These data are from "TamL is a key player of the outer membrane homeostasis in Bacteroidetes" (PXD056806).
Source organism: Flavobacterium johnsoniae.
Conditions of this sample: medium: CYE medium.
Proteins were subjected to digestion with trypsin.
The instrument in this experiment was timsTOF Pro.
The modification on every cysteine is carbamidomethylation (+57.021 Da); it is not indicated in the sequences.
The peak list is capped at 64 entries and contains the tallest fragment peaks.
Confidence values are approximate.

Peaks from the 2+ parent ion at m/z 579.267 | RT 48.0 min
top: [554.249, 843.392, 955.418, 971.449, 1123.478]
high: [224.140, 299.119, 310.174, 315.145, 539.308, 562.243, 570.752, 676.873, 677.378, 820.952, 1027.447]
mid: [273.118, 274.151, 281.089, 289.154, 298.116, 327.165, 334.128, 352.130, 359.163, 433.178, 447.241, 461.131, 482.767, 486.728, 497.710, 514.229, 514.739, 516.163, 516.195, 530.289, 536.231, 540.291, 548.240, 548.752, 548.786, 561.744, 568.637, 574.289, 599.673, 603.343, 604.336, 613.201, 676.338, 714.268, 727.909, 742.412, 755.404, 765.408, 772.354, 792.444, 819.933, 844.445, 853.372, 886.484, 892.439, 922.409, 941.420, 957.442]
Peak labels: 298.116 (b2-NH3); 310.174 (y2); 315.145 (b2); 536.231 (y4-H2O); 554.249 (y4); 570.752 (parent-NH3²⁺); 772.354 (y6); 843.392 (y7); 971.449 (y8)
Match: WQAAFDEYK
Conf.: firm
Explained intensity: 25%
Backbone bonds with an ion: 5 of 8
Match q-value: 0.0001
Taxon: Flavobacterium johnsoniae